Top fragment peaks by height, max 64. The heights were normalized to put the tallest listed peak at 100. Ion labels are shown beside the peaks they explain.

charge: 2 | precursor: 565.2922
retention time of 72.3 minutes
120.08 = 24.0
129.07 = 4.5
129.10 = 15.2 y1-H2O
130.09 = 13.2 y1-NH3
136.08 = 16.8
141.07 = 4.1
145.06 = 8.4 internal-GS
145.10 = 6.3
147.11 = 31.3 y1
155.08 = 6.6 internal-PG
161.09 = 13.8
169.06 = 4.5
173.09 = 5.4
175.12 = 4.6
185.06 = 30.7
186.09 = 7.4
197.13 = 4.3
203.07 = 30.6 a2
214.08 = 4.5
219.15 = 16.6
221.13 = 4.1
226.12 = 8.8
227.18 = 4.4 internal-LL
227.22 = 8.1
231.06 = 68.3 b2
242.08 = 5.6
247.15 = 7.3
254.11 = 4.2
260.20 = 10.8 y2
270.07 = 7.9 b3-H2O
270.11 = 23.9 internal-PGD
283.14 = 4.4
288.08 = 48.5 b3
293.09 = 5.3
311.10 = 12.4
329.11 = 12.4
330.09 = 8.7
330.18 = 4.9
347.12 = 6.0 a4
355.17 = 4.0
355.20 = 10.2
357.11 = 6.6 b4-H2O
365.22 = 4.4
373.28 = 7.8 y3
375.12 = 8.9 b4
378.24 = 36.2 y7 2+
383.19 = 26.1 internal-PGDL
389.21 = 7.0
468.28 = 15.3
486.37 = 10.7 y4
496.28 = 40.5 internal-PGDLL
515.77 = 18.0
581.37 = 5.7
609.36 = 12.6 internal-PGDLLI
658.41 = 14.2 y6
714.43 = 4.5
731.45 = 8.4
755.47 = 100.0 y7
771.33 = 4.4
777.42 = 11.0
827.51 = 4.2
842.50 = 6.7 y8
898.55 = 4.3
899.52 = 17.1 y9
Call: DDGSPGDLLIK, probability 99%
Calculated mass: 1128.5663 Da | Mass error: +3.2 ppm | Bond coverage: 8 of 10 | Protein match: CD166 antigen homolog A (alcama, Q90460) | Residues: 58-68 | Protein's organism: Danio rerio | Observed mass: 1128.570 Da

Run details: Organism(s): Danio rerio. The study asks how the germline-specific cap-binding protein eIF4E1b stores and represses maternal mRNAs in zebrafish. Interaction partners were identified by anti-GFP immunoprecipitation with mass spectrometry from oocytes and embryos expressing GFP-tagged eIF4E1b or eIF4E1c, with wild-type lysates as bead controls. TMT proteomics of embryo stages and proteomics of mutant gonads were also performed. Proteolysis: trypsin. Acquired with HCD fragmentation.